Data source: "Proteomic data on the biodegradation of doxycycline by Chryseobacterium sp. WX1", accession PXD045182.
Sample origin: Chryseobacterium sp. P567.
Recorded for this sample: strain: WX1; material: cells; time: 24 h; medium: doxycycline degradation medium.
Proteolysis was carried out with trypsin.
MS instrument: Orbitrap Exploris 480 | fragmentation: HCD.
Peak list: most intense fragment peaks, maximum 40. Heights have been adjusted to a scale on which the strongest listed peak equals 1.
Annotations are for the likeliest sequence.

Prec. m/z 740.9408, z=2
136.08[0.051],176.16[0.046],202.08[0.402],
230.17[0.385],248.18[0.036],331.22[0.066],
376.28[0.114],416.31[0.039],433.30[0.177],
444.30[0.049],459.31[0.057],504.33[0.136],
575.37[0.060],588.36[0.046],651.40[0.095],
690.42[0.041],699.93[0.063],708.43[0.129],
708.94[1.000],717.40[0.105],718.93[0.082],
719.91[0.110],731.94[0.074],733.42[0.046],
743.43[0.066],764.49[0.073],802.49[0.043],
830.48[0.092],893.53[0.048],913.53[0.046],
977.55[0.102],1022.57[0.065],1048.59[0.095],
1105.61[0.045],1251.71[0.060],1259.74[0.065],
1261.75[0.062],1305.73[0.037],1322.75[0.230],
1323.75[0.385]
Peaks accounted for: 376.28 y1, 433.30 y2, 504.33 y3, 651.40 y4, 764.49 y5, 893.53 y6, 1022.57 y7, 690.42 y8 2+, 459.31 b2, 588.36 b3, 717.40 b4, 830.48 b5, 977.55 b6, 1048.59 b7, 1105.61 b8, 802.49 a5, 731.94 prec-H2O 2+, 230.17 intact tag
Proposed sequence: TK(tmt)EELFAGK(tmt) - very strong, 99%
Mods: a TMT 6/10/11-plex tag on K2 and a TMT 6/10/11-plex tag on K9
Molecular formula: C62[13C]8H115N13[15N]2O19
Calculated monoisotopic mass: 1479.8703 Da
Error: -2.2 ppm
Matched intensity: 36%
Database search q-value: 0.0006